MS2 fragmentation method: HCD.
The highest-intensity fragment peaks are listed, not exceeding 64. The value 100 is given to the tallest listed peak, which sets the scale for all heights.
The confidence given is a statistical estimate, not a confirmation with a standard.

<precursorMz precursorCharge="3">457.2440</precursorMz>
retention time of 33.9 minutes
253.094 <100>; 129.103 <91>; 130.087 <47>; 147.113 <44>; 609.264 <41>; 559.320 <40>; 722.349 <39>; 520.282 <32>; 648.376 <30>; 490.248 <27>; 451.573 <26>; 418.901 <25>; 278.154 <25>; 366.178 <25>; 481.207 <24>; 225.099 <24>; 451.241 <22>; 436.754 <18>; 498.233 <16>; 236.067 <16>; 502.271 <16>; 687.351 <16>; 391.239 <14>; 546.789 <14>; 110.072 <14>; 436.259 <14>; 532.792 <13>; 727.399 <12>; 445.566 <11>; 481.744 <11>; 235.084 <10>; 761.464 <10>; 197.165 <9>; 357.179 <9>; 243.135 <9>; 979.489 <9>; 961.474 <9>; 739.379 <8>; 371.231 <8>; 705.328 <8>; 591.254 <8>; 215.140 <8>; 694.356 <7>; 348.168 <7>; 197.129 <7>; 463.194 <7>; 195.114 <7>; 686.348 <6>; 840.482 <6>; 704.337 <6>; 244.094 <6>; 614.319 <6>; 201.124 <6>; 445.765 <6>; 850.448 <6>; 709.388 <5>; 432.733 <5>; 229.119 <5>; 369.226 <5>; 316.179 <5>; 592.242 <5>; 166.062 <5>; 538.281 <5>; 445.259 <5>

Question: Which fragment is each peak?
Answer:
* 110.072 = imm(H)
* 129.103 = y1-H2O
* 130.087 = y1-NH3
* 147.113 = y1
* 201.124 = int(LD-CO)
* 215.140 = int(EI-CO)
* 225.099 = a2
* 229.119 = int(LD)
* 235.084 = b2-H2O
* 243.135 = int(EI)
* 244.094 = int(DQ)
* 253.094 = b2
* 278.154 = y2
* 316.179 = y5-NH3(2+)
* 348.168 = b3-H2O
* 357.179 = int(LDQ)
* 366.178 = b3
* 371.231 = int(LKE)
* 391.239 = y3
* 418.901 = y10(3+)
* 436.259 = y7-H2O(2+)
* 436.754 = y7-NH3(2+)
* 445.259 = y7(2+)
* 451.241 = p-H2O(3+)
* 451.573 = p-NH3(3+)
* 463.194 = b4-H2O
* 481.207 = b4
* 490.248 = b8(2+)
* 502.271 = y4-H2O
* 520.282 = y4
* 538.281 = b9-NH3(2+)
* 546.789 = b9(2+)
* 559.320 = y9(2+)
* 591.254 = b5-H2O
* 592.242 = b5-NH3
* 609.264 = b5
* 648.376 = y5
* 694.356 = a6
* 704.337 = b6-H2O
* 705.328 = b6-NH3
* 722.349 = b6
* 761.464 = y6
* 850.448 = b7
* 961.474 = b8-H2O
* 979.489 = b8

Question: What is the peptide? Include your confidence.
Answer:
  DHLDQLKEIMK	firm